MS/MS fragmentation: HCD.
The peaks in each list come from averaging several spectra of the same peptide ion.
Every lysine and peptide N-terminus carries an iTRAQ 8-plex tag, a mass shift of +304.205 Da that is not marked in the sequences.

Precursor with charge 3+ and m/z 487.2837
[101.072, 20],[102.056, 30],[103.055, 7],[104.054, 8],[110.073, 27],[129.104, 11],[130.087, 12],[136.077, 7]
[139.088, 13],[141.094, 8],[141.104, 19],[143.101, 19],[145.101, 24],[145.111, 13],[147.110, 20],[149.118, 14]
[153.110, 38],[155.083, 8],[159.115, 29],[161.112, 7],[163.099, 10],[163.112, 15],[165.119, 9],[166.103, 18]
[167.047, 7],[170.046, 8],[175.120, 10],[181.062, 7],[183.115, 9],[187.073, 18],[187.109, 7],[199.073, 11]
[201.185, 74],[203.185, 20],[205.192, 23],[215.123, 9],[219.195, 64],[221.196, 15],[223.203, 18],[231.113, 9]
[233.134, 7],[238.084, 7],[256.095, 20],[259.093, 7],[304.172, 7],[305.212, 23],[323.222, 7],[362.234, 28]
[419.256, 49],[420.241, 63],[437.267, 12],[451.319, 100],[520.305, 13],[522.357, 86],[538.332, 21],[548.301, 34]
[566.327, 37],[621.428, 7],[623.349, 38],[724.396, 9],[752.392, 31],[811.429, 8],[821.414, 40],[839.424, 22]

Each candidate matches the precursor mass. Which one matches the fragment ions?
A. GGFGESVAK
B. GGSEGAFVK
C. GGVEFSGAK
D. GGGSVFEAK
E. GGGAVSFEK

It is A, GGFGESVAK.

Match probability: 99%
Assignments: imm E (102.056) | whole tag (305.212) | b1 (362.234) | b2 (419.256) | y1 (451.319) | y2 (522.357) | a3 (538.332) | b3 (566.327) | y3 (621.428) | b4 (623.349) | a5 (724.396) | b5 (752.392) | a6 (811.429) | b6-H2O (821.414) | b6 (839.424)